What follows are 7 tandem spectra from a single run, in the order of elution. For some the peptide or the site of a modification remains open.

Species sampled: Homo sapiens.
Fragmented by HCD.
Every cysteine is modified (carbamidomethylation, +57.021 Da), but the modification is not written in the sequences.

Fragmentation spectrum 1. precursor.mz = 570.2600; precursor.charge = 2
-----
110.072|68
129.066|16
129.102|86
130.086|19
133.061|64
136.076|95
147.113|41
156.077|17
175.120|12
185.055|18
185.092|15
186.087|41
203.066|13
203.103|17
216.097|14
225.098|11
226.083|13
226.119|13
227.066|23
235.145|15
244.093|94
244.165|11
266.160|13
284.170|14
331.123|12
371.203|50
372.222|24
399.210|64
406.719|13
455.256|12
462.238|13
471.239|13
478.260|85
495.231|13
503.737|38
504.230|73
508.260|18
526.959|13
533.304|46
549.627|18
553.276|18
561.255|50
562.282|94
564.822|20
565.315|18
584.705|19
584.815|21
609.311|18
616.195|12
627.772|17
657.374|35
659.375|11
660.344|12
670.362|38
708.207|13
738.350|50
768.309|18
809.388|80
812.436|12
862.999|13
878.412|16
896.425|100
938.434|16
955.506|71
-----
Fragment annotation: y1+ +K at 147.113, y2+ +H at 284.170, y3+ +S at 371.203, y4+ +H at 508.260, y5+ +T at 609.311, y6+ +E at 738.350, y7+ +A at 809.388, y8+ +S at 896.425, b2+ +DQ at 244.093, b3+ +S at 331.123, y1-H2O+ at 129.102, y1-NH3+ at 130.086, y2-H2O+ at 266.160, y8-H2O+ at 878.412, y9-H2O++ at 503.737, y9-NH3++ at 504.230, b2-H2O+ at 226.083, b2-NH3+ at 227.066, a2+ at 216.097, precursor-H2O++ at 561.255, H immonium at 110.072
Best match: DQSAETHSHK
Probability correct: 99%
Theoretical neutral mass: 1138.5003 Da
Precursor error: +4.5 ppm

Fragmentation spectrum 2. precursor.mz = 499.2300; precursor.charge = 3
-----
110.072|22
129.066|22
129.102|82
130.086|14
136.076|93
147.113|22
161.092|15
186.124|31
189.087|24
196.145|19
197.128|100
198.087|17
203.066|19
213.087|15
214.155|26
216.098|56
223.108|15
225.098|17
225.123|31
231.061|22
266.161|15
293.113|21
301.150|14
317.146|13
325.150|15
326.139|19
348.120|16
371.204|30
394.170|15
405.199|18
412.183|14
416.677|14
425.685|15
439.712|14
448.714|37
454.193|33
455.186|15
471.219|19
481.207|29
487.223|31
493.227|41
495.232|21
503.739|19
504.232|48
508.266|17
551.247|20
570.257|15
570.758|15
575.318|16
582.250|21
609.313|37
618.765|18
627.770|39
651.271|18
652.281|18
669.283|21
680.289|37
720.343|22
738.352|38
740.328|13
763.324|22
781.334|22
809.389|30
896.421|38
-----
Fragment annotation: y1+ +K at 147.113, y3+ +SH at 371.204, y4+ +H at 508.266, y5+ +T at 609.313, y6+ +E at 738.352, y7+ +A at 809.389, y7++ at 405.199, y8+ +S at 896.421, y8++ at 448.714, y10++ +DQ at 570.257, y11++ +D at 627.770, y1-H2O+ at 129.102, y1-NH3+ at 130.086, y2-H2O+ at 266.161, y6-H2O+ at 720.343, y8-H2O++ at 439.712, y9-H2O++ at 503.739, y9-NH3++ at 504.232, y11-H2O++ at 618.765, b2-NH3+ at 225.123, b4-H2O+ at 454.193, b5-H2O+ at 582.250, b6-H2O+ at 669.283, a2+ at 214.155, precursor-H2O+++ at 493.227, internal QS-H2O at 198.087, internal DD-CO at 203.066, internal QS at 216.098, internal HS at 225.098, internal DD at 231.061, internal ETHS at 455.186, H immonium at 110.072, y10++ iso1 at 570.758
Best match: QLDDQSAETHSHK
Probability correct: 99%
Theoretical neutral mass: 1494.6699 Da
Precursor error: -1.2 ppm

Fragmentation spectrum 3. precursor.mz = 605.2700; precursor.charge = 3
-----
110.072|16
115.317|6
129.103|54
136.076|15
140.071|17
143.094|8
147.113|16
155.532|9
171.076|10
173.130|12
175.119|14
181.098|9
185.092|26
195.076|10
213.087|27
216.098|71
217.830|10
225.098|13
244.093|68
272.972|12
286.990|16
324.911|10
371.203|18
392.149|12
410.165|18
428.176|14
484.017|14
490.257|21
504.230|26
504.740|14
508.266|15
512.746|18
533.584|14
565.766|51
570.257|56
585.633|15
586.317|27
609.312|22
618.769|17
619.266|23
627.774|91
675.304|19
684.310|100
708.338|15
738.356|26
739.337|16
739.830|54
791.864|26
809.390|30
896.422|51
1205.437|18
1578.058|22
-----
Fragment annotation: y1+ +K at 147.113, y3+ +SH at 371.203, y4+ +H at 508.266, y5+ +T at 609.312, y6+ +E at 738.356, y7+ +A at 809.390, y8+ +S at 896.422, y9++ +Q at 512.746, y10++ +D at 570.257, y11++ +D at 627.774, y12++ +L at 684.310, y14++ +SQ at 791.864, y1-H2O+ at 129.103, y4-H2O+ at 490.257, y9-NH3++ at 504.230, y11-H2O++ at 618.769, y11-NH3++ at 619.266, y12-H2O++ at 675.304, y13-H2O++ at 739.337, y13-NH3++ at 739.830, b2-H2O+ at 213.087, b4-H2O+ at 428.176, internal SQ at 216.098, internal HS at 225.098, internal DQ at 244.093, H immonium at 110.072
Best match: ETSQLDDQSAETHSHK via the M+1 peak
Probability correct: 90%
Theoretical neutral mass: 1811.7922 Da

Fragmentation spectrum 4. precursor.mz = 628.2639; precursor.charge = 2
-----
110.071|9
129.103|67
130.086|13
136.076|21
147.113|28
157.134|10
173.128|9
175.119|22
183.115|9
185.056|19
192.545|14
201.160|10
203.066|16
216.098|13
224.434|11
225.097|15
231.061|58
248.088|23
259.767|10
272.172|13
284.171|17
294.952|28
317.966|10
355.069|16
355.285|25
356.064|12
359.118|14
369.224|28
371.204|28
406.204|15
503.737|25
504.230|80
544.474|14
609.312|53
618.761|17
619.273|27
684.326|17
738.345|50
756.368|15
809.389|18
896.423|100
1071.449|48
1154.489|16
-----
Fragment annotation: y1+ +K at 147.113, y2+ +H at 284.171, y3+ +S at 371.204, y5+ +TH at 609.312, y7+ +AE at 809.389, y8+ +S at 896.423, b2+ +DD at 231.061, b3+ +Q at 359.118, y1-H2O+ at 129.103, y1-NH3+ at 130.086, y9-H2O++ at 503.737, y9-NH3++ at 504.230, a2+ at 203.066, precursor-H2O++ at 618.761, internal QS at 216.098, internal HS at 225.097, H immonium at 110.071
Best match: DDQSAETHSHK via the M+1 peak
Probability correct: 50%
Other candidates: DDQ(+0.98)SAETHSHK [40%]
Either deamidation, or the instrument picked a heavier isotope.

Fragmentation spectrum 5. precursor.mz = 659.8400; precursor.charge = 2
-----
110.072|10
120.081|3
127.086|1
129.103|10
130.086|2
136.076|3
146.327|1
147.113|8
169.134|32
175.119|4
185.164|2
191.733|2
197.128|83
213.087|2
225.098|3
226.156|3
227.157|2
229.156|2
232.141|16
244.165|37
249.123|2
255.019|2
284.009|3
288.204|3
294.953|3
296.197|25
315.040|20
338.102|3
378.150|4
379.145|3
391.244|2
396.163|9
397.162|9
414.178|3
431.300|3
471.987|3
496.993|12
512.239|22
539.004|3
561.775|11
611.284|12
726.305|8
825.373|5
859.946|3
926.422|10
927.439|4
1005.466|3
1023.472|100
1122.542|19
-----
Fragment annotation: y1+ +R at 175.119, y2+ +G at 232.141, y5+ +TYD at 611.284, y6+ +D at 726.305, y7+ +V at 825.373, y8+ +T at 926.422, y9+ +P at 1023.472, y9++ at 512.239, y10+ +V at 1122.542, y10++ at 561.775, b2+ +PV at 197.128, b3+ +V at 296.197, y9-H2O+ at 1005.466, a2+ at 169.134, Y immonium at 136.076
Best match: PVVPTVDTYDGR
Probability correct: 90%
Theoretical neutral mass: 1317.6565 Da
Precursor error: +6.8 ppm

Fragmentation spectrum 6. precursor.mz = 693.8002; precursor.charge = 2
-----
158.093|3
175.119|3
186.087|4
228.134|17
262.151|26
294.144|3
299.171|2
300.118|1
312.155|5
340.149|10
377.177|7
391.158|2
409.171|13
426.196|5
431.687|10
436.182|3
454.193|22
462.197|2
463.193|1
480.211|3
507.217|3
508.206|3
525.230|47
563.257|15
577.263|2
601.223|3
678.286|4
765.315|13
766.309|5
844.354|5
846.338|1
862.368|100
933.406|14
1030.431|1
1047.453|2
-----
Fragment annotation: y1+ +R at 175.119, y2+ +S at 262.151, y3+ +D at 377.177, y4+ +W at 563.257, y5+ +D at 678.286, y6+ +S at 765.315, y7+ +P at 862.368, y7++ at 431.687, y8+ +A at 933.406, y9+ +N at 1047.453, b3+ +(-17.03)-QDL at 340.149, b4+ +N at 454.193, b5+ +A at 525.230, y1-NH3+ at 158.093, y7-H2O+ at 844.354, y9-NH3+ at 1030.431, b4-H2O+ at 436.182, b5-H2O+ at 507.217, b5-NH3+ at 508.206, a3+ at 312.155, a4+ at 426.196, internal NA at 186.087, internal LN at 228.134, internal LNA at 299.171, internal PSD at 300.118, internal PSDWD at 601.223
Best match: (-17.03)-QDLNAPSDWDSR
Probability correct: 99%
Theoretical neutral mass: 1385.5848 Da
Precursor error: +0.8 ppm

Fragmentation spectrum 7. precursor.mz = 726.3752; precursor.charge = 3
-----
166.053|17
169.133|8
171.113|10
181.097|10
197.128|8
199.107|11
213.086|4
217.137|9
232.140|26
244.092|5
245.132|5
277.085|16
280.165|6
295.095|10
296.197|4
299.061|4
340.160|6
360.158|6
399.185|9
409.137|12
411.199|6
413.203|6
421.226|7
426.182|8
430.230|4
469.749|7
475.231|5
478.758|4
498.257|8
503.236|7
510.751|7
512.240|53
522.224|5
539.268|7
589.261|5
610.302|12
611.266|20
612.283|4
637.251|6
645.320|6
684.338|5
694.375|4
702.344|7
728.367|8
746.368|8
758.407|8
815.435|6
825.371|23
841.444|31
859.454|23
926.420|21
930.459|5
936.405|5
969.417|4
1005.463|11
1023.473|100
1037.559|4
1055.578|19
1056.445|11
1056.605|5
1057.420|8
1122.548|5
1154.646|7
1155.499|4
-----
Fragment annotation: y2+ +GR at 232.140, y7+ at 825.371, y8+ +T at 926.420, y9+ +P at 1023.473, y9++ at 512.240, y10+ +V at 1122.548, b7+ at 758.407, b8+ +T at 859.454, b10+ +PV at 1055.578, b11+ +V at 1154.646, y9-H2O+ at 1005.463, y9-H2O++ at 503.236, b8-H2O+ at 841.444, b10-H2O+ at 1037.559, internal PV-CO at 169.133, internal TP-CO at 171.113, internal TP-H2O at 181.097, internal PV at 197.128, internal TP at 199.107, internal PVV at 296.197, internal PATE at 399.185, internal PTVD at 413.203, internal PATEV at 498.257, internal PATEVF at 645.320
Best match: LPATEVFTPVVPTVDTYDGR
Probability correct: 90%
Theoretical neutral mass: 2176.1052 Da
Precursor error: -0.7 ppm